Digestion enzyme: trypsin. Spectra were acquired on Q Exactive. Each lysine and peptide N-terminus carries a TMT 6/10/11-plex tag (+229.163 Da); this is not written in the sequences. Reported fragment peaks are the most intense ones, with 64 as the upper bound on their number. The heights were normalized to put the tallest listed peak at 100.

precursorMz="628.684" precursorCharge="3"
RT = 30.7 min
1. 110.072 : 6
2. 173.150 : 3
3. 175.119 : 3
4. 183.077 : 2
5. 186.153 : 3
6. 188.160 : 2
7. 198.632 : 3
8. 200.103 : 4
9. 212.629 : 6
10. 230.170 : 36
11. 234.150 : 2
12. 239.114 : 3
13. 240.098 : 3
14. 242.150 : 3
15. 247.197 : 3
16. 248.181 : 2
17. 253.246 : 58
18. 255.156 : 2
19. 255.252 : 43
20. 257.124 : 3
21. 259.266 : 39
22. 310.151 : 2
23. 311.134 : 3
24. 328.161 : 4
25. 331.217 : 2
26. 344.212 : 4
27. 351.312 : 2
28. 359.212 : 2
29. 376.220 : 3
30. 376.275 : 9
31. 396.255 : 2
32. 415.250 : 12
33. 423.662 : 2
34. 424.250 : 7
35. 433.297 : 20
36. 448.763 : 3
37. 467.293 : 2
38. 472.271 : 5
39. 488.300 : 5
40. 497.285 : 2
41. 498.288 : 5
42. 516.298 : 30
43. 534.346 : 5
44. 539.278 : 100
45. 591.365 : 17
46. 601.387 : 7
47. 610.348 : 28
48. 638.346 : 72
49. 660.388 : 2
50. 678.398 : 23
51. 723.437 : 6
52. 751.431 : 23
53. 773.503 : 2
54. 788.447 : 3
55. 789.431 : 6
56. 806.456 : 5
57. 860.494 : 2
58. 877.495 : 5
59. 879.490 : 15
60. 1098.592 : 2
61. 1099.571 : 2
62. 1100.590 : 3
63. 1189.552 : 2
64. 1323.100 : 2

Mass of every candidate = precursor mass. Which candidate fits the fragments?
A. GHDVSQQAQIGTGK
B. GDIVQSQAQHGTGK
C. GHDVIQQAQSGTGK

Option C: GHDVIQQAQSGTGK. Series b and y, matched ions: 9 for A, 4 for B and 14 for C.

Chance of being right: 99%
Fragment assignments:
539.278  b3
638.346  b4
230.170  whole tag
610.348  a4
751.431  b5
678.398  y5
433.297  y2
591.365  y4
879.490  b6
376.275  y1
424.250  b2
212.629  b2++
110.072  immonium H
723.437  a5
789.431  y6-NH3
806.456  y6
877.495  y7
534.346  y3
200.103  int(QA)
328.161  int(QQA)
257.124  int(QQ)
788.447  y6-H2O
242.150  int(IQ)
376.220  b5++
660.388  y5-H2O
396.255  a2